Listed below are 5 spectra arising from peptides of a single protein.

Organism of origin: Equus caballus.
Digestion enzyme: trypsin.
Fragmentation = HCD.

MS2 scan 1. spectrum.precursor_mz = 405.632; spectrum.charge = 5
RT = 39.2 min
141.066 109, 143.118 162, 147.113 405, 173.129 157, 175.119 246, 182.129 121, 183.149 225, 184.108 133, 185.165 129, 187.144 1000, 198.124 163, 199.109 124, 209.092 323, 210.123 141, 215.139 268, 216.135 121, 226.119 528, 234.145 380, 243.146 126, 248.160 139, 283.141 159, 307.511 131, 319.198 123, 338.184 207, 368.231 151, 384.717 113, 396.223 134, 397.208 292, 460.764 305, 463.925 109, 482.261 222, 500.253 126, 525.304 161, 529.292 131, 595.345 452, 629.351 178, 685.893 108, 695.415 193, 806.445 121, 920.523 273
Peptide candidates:
  NKADKPLSIHPQGIKYSK, probability 0.99
Labelled peaks:
141.066 109 <none>, 143.118 162 <none>, 147.113 405 <y1+>, 173.129 157 <none>, 175.119 246 <none>, 182.129 121 <none>, 183.149 225 <none>, 184.108 133 <none>, 185.165 129 <none>, 187.144 1000 <none>, 198.124 163 <none>, 199.109 124 <y3++>, 209.092 323 <none>, 210.123 141 <none>, 215.139 268 <none>, 216.135 121 <y2-H2O+>, 226.119 528 <b2-NH3+>, 234.145 380 <y2+>, 243.146 126 <b2+>, 248.160 139 <none>, 283.141 159 <PQG internal>, 307.511 131 <y8+++>, 319.198 123 <none>, 338.184 207 <SIH internal>, 368.231 151 <none>, 384.717 113 <none>, 396.223 134 <PQGI internal>, 397.208 292 <y3+>, 460.764 305 <y8++>, 463.925 109 <none>, 482.261 222 <none>, 500.253 126 <none>, 525.304 161 <y4+>, 529.292 131 <y9++>, 595.345 452 <none>, 629.351 178 <y11++>, 685.893 108 <y12++>, 695.415 193 <y6+>, 806.445 121 <y7-NH3+>, 920.523 273 <y8+>

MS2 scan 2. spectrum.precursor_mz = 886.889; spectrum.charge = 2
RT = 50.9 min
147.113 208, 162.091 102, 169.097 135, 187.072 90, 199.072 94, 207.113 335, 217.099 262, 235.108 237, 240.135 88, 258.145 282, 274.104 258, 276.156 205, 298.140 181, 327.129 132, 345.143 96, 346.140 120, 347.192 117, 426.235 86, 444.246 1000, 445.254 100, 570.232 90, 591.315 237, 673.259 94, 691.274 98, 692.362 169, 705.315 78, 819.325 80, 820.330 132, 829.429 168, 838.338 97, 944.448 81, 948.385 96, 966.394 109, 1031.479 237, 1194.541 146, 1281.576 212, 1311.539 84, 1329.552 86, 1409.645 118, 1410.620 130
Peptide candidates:
  FSEGASYSDHTFPAEK, probability 0.99
Labelled peaks:
147.113 208 <y1+>, 162.091 102 <none>, 169.097 135 <PA internal>, 187.072 90 <EG internal>, 199.072 94 <none>, 207.113 335 <a2+>, 217.099 262 <b2-H2O+>, 235.108 237 <b2+>, 240.135 88 <none>, 258.145 282 <y2-H2O+>, 274.104 258 <SEG internal>, 276.156 205 <y2+>, 298.140 181 <PAE internal>, 327.129 132 <none>, 345.143 96 <SEGA internal>, 346.140 120 <b3-H2O+>, 347.192 117 <y3+>, 426.235 86 <y4-H2O+>, 444.246 1000 <y4+>, 445.254 100 <none>, 570.232 90 <none>, 591.315 237 <y5+>, 673.259 94 <none>, 691.274 98 <none>, 692.362 169 <y6+>, 705.315 78 <y13++>, 819.325 80 <none>, 820.330 132 <none>, 829.429 168 <y7+>, 838.338 97 <none>, 944.448 81 <y8+>, 948.385 96 <none>, 966.394 109 <none>, 1031.479 237 <y9+>, 1194.541 146 <y10+>, 1281.576 212 <y11+>, 1311.539 84 <b12-H2O+>, 1329.552 86 <b12+>, 1409.645 118 <y13+>, 1410.620 130 <none>

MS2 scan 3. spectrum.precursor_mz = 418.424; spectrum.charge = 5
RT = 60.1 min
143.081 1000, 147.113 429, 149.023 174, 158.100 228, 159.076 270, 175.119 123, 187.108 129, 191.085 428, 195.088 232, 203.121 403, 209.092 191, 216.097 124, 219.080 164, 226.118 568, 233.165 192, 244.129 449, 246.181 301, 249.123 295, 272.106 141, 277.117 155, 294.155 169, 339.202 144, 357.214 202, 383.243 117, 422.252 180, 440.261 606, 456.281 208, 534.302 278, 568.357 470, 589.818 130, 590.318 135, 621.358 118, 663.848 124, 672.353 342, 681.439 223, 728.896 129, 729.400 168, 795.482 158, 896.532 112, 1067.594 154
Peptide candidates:
  ASMVDKIFEGNTNIKGHVK, probability 0.99
Labelled peaks:
143.081 1000 <none>, 147.113 429 <y1+>, 149.023 174 <none>, 158.100 228 <none>, 159.076 270 <b2+>, 175.119 123 <none>, 187.108 129 <none>, 191.085 428 <SM-CO internal>, 195.088 232 <GH internal>, 203.121 403 <none>, 209.092 191 <none>, 216.097 124 <NT internal>, 219.080 164 <SM internal>, 226.118 568 <none>, 233.165 192 <none>, 244.129 449 <DK internal>, 246.181 301 <y2+>, 249.123 295 <FE-CO internal>, 272.106 141 <b3-H2O+>, 277.117 155 <FE internal>, 294.155 169 <GHV internal>, 339.202 144 <none>, 357.214 202 <DKI internal>, 383.243 117 <y3+>, 422.252 180 <y4-H2O+>, 440.261 606 <y4+>, 456.281 208 <VDKI internal>, 534.302 278 <y10++>, 568.357 470 <y5+>, 589.818 130 <y11-H2O++>, 590.318 135 <y11-H2O++ M+1>, 621.358 118 <none>, 663.848 124 <y12-NH3++>, 672.353 342 <y12++>, 681.439 223 <y6+>, 728.896 129 <y13++>, 729.400 168 <y13++ M+1>, 795.482 158 <y7+>, 896.532 112 <y8+>, 1067.594 154 <y10+>

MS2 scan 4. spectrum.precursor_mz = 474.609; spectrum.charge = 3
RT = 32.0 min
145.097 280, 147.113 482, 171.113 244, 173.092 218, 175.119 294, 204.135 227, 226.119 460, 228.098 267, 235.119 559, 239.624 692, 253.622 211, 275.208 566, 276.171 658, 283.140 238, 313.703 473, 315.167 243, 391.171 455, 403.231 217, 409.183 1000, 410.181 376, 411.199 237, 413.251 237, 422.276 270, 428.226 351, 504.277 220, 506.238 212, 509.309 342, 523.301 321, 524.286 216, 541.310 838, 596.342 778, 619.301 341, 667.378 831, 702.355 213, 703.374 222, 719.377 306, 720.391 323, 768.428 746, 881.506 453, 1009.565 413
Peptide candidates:
  IGNKQITASSFKK, probability 0.99
Labelled peaks:
145.097 280 <TA-CO internal>, 147.113 482 <y1+>, 171.113 244 <b2+>, 173.092 218 <TA internal>, 175.119 294 <none>, 204.135 227 <none>, 226.119 460 <none>, 228.098 267 <none>, 235.119 559 <none>, 239.624 692 <none>, 253.622 211 <none>, 275.208 566 <y2+>, 276.171 658 <FK internal>, 283.140 238 <none>, 313.703 473 <none>, 315.167 243 <none>, 391.171 455 <none>, 403.231 217 <none>, 409.183 1000 <none>, 410.181 376 <none>, 411.199 237 <none>, 413.251 237 <b4+>, 422.276 270 <y3+>, 428.226 351 <GNKQ internal>, 504.277 220 <none>, 506.238 212 <none>, 509.309 342 <y4+>, 523.301 321 <b5-H2O+>, 524.286 216 <b5-NH3+>, 541.310 838 <b5+>, 596.342 778 <y5+>, 619.301 341 <none>, 667.378 831 <y6+>, 702.355 213 <none>, 703.374 222 <none>, 719.377 306 <none>, 720.391 323 <none>, 768.428 746 <y7+>, 881.506 453 <y8+>, 1009.565 413 <y9+>

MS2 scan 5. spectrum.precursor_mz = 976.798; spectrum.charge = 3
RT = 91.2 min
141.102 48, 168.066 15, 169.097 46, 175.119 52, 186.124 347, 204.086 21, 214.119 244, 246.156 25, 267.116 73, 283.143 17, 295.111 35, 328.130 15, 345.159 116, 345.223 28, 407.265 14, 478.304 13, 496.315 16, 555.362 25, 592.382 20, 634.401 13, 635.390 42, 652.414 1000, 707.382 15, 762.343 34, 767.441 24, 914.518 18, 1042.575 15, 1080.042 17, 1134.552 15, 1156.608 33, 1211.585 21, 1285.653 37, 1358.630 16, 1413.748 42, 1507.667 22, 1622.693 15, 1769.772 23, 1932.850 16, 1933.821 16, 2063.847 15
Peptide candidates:
  NVMYFDGNSDASTIKENQFDPPIVAR, probability 0.99
Labelled peaks:
141.102 48 <none>, 168.066 15 <none>, 169.097 46 <none>, 175.119 52 <y1+>, 186.124 347 <a2+>, 204.086 21 <none>, 214.119 244 <b2+>, 246.156 25 <y2+>, 267.116 73 <MY-CO internal>, 283.143 17 <none>, 295.111 35 <MY internal>, 328.130 15 <b3-NH3+>, 345.159 116 <b3+>, 345.223 28 <y3+>, 407.265 14 <PPIV internal>, 478.304 13 <PPIVA internal>, 496.315 16 <none>, 555.362 25 <y5+>, 592.382 20 <none>, 634.401 13 <none>, 635.390 42 <y6-NH3+>, 652.414 1000 <y6+>, 707.382 15 <y12++>, 762.343 34 <none>, 767.441 24 <y7+>, 914.518 18 <y8+>, 1042.575 15 <y9+>, 1080.042 17 <y20++>, 1134.552 15 <none>, 1156.608 33 <y10+>, 1211.585 21 <none>, 1285.653 37 <y11+>, 1358.630 16 <none>, 1413.748 42 <y12+>, 1507.667 22 <none>, 1622.693 15 <none>, 1769.772 23 <none>, 1932.850 16 <none>, 1933.821 16 <none>, 2063.847 15 <none>

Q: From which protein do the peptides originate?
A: Coagulation factor V (F5, F7DZ01).